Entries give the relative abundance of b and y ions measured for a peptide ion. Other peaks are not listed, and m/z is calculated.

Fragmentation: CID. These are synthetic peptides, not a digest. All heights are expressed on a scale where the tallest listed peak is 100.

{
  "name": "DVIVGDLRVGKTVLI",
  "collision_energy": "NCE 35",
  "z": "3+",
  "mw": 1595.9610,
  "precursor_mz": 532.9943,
  "ms2": [[215.103,9.0,"b2"],[245.186,0.3,"y2"],[287.202,0.2,"y5^2+"],[328.187,9.0,"b3"],[344.254,0.2,"y3"],[365.247,0.4,"y7^2+"],[427.255,6.8,"b4"],[434.748,2.7,"b8^2+"],[443.298,2.1,"y8^2+"],[445.302,0.8,"y4"],[484.277,1.9,"b5"],[484.282,1.9,"b9^2+"],[499.840,5.8,"y9^2+"],[512.793,1.7,"b10^2+"],[557.353,1.2,"y10^2+"],[573.397,0.1,"y5"],[585.864,31.9,"y11^2+"],[599.304,0.9,"b6"],[627.364,0.4,"b12^2+"],[630.419,0.7,"y6"],[635.398,52.8,"y12^2+"],[676.898,0.4,"b13^2+"],[691.940,100.0,"y13^2+"],[712.388,0.1,"b7"],[729.487,1.4,"y7"],[733.440,4.6,"b14^2+"],[868.489,2.2,"b8"],[967.557,0.2,"b9"],[998.672,0.1,"y9"]]
}

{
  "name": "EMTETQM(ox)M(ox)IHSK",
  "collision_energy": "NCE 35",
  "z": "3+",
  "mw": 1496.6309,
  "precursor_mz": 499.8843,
  "ms2": [[147.113,0.5,"y1"],[186.106,1.4,"y3^2+"],[234.145,1.8,"y2"],[242.648,1.3,"y4^2+"],[261.090,2.2,"b2"],[316.165,6.6,"y5^2+"],[362.138,0.5,"b3"],[371.204,3.2,"y3"],[389.683,9.3,"y6^2+"],[453.712,27.3,"y7^2+"],[484.288,3.7,"y4"],[491.181,14.3,"b4"],[504.236,38.8,"y8^2+"],[568.757,67.5,"y9^2+"],[592.228,1.7,"b5"],[619.281,100.0,"y10^2+"],[631.323,1.3,"y5"],[632.754,0.5,"b10^2+"],[720.287,0.3,"b6"],[778.359,3.7,"y6"],[867.322,0.1,"b7"],[906.417,0.1,"y7"]]
}

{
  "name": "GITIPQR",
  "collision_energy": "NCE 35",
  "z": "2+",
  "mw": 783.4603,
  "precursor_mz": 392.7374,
  "ms2": [[171.113,18.7,"b2"],[175.119,2.4,"y1"],[257.161,0.2,"y4^2+"],[272.160,13.0,"b3"],[303.178,0.6,"y2"],[307.685,20.5,"y5^2+"],[364.227,1.1,"y6^2+"],[385.245,47.1,"b4"],[400.230,100.0,"y3"],[482.297,0.4,"b5"],[513.314,16.5,"y4"],[610.356,1.4,"b6"],[614.362,77.2,"y5"],[727.446,0.1,"y6"]]
}

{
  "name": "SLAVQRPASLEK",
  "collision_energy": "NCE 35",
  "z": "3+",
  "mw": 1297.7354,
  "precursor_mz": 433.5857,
  "ms2": [[147.113,0.5,"y1"],[195.123,0.2,"y3^2+"],[201.123,17.1,"b2"],[272.160,3.9,"b3"],[276.155,0.1,"y2"],[322.684,0.1,"y6^2+"],[328.198,1.7,"b6^2+"],[371.229,2.2,"b4"],[400.735,1.9,"y7^2+"],[412.243,0.8,"b8^2+"],[455.759,0.8,"b9^2+"],[464.764,7.3,"y8^2+"],[499.287,0.3,"b5"],[512.301,0.7,"b10^2+"],[514.298,15.6,"y9^2+"],[547.309,0.1,"y5"],[549.817,100.0,"y10^2+"],[606.359,1.1,"y11^2+"],[644.361,2.0,"y6"],[655.389,0.3,"b6"],[752.441,0.2,"b7"]]
}

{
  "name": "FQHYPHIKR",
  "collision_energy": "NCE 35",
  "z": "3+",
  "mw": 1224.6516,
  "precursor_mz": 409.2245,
  "ms2": [[175.119,5.9,"y1"],[207.100,0.2,"b3^2+"],[208.653,0.6,"y3^2+"],[276.134,21.5,"b2"],[277.182,23.0,"y4^2+"],[303.214,3.5,"y2"],[325.708,11.6,"y5^2+"],[337.158,0.2,"b5^2+"],[405.688,0.1,"b6^2+"],[407.240,0.1,"y6^2+"],[413.193,1.7,"b3"],[416.298,8.5,"y3"],[462.230,2.7,"b7^2+"],[475.770,100.0,"y7^2+"],[526.277,6.1,"b8^2+"],[539.799,5.0,"y8^2+"],[553.357,2.1,"y4"],[576.257,1.9,"b4"],[650.410,28.0,"y5"],[673.309,0.2,"b5"],[810.368,0.8,"b6"],[813.473,1.8,"y6"],[923.452,0.5,"b7"]]
}

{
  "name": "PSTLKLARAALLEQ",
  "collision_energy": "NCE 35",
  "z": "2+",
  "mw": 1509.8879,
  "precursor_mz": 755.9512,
  "ms2": [[276.119,3.4,"y2"],[286.140,1.7,"b3"],[356.224,1.4,"b7^2+"],[389.203,4.1,"y3"],[399.224,3.9,"b4"],[434.274,0.2,"b8^2+"],[492.795,0.2,"y9^2+"],[502.287,6.5,"y4"],[505.311,1.8,"b10^2+"],[527.319,5.1,"b5"],[556.843,0.7,"y10^2+"],[561.853,12.7,"b11^2+"],[573.324,1.9,"y5"],[613.385,1.2,"y11^2+"],[618.395,35.0,"b12^2+"],[640.403,5.0,"b6"],[644.361,2.0,"y6"],[663.909,4.6,"y12^2+"],[682.917,100.0,"b13^2+"],[707.425,2.1,"y13^2+"],[711.440,5.6,"b7"],[800.462,7.3,"y7"],[867.541,8.6,"b8"],[871.500,16.7,"y8"],[938.578,6.0,"b9"],[984.584,21.3,"y9"],[1009.615,22.6,"b10"],[1112.679,9.3,"y10"],[1122.699,25.7,"b11"],[1225.763,1.9,"y11"],[1235.783,23.0,"b12"],[1326.810,0.5,"y12"],[1364.826,7.3,"b13"],[1413.842,0.1,"y13"]]
}

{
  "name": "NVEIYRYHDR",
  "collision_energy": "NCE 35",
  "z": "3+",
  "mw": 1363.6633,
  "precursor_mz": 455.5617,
  "ms2": [[175.119,4.8,"y1"],[214.106,12.0,"y3^2+"],[214.119,12.0,"b2"],[290.146,0.4,"y2"],[343.161,2.9,"b3"],[373.688,1.4,"y5^2+"],[388.208,0.7,"b6^2+"],[427.205,3.8,"y3"],[455.220,0.1,"y6^2+"],[456.245,0.1,"b4"],[469.740,0.1,"b7^2+"],[511.762,17.5,"y7^2+"],[538.270,1.5,"b8^2+"],[576.283,100.0,"y8^2+"],[590.268,1.1,"y4"],[595.783,7.2,"b9^2+"],[619.309,0.8,"b5"],[625.817,7.4,"y9^2+"],[746.369,0.6,"y5"],[775.410,0.1,"b6"],[909.433,0.1,"y6"]]
}

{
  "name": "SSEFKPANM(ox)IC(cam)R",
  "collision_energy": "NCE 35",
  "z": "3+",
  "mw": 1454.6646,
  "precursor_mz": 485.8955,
  "ms2": [[168.078,0.1,"y2^2+"],[175.071,10.0,"b2"],[175.119,10.0,"y1"],[224.620,0.5,"y3^2+"],[290.142,0.1,"b5^2+"],[298.138,2.4,"y4^2+"],[304.114,2.9,"b3"],[335.150,5.8,"y2"],[355.160,1.5,"y5^2+"],[374.187,0.7,"b7^2+"],[431.209,0.7,"b8^2+"],[439.205,3.5,"y7^2+"],[448.234,9.6,"y3"],[451.182,4.7,"b4"],[503.252,12.5,"y8^2+"],[504.726,4.4,"b9^2+"],[561.268,1.6,"b10^2+"],[576.786,59.2,"y9^2+"],[579.277,0.5,"b5"],[595.269,2.7,"y4"],[641.284,100.0,"b11^2+"],[641.308,100.0,"y10^2+"],[684.824,6.5,"y11^2+"],[709.312,0.6,"y5"],[747.367,0.6,"b7"],[780.349,0.2,"y6"],[861.410,1.0,"b8"],[877.402,2.0,"y7"],[1008.445,0.4,"b9"],[1121.530,0.1,"b10"]]
}

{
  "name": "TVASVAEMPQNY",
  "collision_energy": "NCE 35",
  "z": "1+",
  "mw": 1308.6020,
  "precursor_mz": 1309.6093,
  "ms2": [[424.183,1.2,"y3"],[458.261,2.0,"b5"],[521.235,100.0,"y4"],[529.298,0.8,"b6"],[652.276,38.6,"y5"],[658.341,7.3,"b7"],[781.319,7.4,"y6"],[789.381,30.3,"b8"],[852.356,14.5,"y7"],[886.434,1.7,"b9"],[951.424,4.2,"y8"],[1014.492,4.5,"b10"],[1038.456,6.9,"y9"],[1109.493,9.8,"y10"],[1128.535,21.2,"b11"],[1208.562,0.1,"y11"]]
}

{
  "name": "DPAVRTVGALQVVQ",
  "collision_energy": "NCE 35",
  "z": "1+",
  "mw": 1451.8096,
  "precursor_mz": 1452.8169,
  "ms2": [[473.272,0.1,"y4"],[539.294,0.1,"b5"],[586.356,0.1,"y5"],[640.341,0.1,"b6"],[657.393,0.1,"y6"],[714.414,0.1,"y7"],[739.410,0.1,"b7"],[796.431,0.1,"b8"],[813.483,0.1,"y8"],[867.468,0.1,"b9"],[914.531,0.1,"y9"],[980.552,0.1,"b10"],[1070.632,0.6,"y10"],[1108.611,0.2,"b11"],[1169.700,0.7,"y11"],[1207.679,0.4,"b12"],[1240.737,7.1,"y12"],[1306.748,2.9,"b13"],[1337.790,100.0,"y13"]]
}

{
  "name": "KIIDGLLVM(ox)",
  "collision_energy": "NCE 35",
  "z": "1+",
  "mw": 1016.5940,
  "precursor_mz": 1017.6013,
  "ms2": [[355.270,2.2,"b3"],[378.206,1.1,"y3"],[470.297,20.9,"b4"],[491.290,0.4,"y4"],[527.319,1.7,"b5"],[548.311,5.5,"y5"],[640.403,15.1,"b6"],[663.338,1.2,"y6"],[753.487,30.4,"b7"],[776.422,2.2,"y7"],[852.555,100.0,"b8"],[889.506,0.9,"y8"]]
}

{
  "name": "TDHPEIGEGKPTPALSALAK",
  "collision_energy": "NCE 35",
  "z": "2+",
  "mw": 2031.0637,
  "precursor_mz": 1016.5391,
  "ms2": [[331.234,0.9,"y3"],[354.141,5.8,"b3"],[402.271,1.8,"y4"],[451.194,0.7,"b4"],[484.792,0.4,"y10^2+"],[489.303,3.2,"y5"],[577.351,0.4,"y12^2+"],[580.236,6.2,"b5"],[581.280,2.6,"b11^2+"],[602.387,2.6,"y6"],[631.804,0.5,"b12^2+"],[670.383,0.7,"y14^2+"],[673.424,0.7,"y7"],[680.331,0.5,"b13^2+"],[693.320,10.1,"b6"],[726.925,1.8,"y15^2+"],[750.342,5.0,"b7"],[770.477,10.3,"y8"],[772.391,1.9,"b15^2+"],[791.446,5.9,"y16^2+"],[815.907,2.2,"b16^2+"],[839.972,46.9,"y17^2+"],[851.426,19.5,"b17^2+"],[871.525,1.3,"y9"],[879.384,14.6,"b8"],[908.502,100.0,"y18^2+"],[936.406,5.2,"b9"],[943.486,17.4,"b19^2+"],[968.578,40.1,"y10"],[1064.501,18.5,"b10"],[1096.672,3.4,"y11"],[1153.694,18.0,"y12"],[1161.553,0.3,"b11"],[1262.601,4.4,"b12"],[1282.737,3.9,"y13"],[1339.758,18.9,"y14"],[1359.654,1.3,"b13"],[1430.691,2.4,"b14"],[1452.842,6.0,"y15"],[1543.775,3.7,"b15"],[1581.885,3.6,"y16"],[1630.807,0.8,"b16"],[1678.937,7.6,"y17"],[1701.844,1.4,"b17"],[1814.928,0.6,"b18"],[1815.996,0.8,"y18"],[1885.965,0.4,"b19"]]
}

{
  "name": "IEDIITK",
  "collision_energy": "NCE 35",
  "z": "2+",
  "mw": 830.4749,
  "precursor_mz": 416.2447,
  "ms2": [[147.113,1.1,"y1"],[243.134,35.6,"b2"],[248.160,4.9,"y2"],[358.161,4.5,"b3"],[361.245,3.7,"y3"],[471.245,2.9,"b4"],[474.329,5.0,"y4"],[584.329,1.6,"b5"],[589.356,100.0,"y5"],[685.377,1.3,"b6"],[718.398,37.2,"y6"]]
}